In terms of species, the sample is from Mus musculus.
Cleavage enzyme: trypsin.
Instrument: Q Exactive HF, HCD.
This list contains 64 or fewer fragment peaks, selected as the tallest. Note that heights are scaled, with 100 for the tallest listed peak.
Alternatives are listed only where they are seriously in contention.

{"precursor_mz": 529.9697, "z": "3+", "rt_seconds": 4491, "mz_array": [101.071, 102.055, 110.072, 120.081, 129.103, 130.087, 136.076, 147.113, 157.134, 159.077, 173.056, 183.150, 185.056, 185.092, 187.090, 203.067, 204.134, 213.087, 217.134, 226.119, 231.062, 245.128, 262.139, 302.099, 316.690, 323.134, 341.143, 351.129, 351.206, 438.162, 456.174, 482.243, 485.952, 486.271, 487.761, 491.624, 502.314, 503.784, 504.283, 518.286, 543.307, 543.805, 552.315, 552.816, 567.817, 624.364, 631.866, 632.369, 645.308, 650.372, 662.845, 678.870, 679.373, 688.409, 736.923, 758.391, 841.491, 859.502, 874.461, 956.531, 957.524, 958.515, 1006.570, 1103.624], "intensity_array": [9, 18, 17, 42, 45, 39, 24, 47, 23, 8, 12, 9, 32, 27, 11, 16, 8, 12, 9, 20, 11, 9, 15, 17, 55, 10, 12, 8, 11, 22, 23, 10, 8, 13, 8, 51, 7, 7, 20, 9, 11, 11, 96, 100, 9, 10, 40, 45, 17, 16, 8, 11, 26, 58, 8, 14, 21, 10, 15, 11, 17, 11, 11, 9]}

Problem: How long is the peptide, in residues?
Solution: The peptide is 13 residues long.

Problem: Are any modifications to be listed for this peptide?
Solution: No modification to report.

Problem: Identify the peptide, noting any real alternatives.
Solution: DPLLRVFDSRIEK, very high

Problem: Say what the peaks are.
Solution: E immonium at 102.055; F immonium at 120.081; y(1)-H2O at 129.103; y(1)-NH3 at 130.087; y(1) at 147.113; a(2) at 185.092; b(2) at 213.087; y(5)++ at 316.690; int. SRIE at 486.271; y(12)+++ at 491.624; y(10)++ at 631.866; y(5) at 632.369; y(11)++ at 688.409; y(12)++ at 736.923; b(7) at 841.491; b(8) at 956.531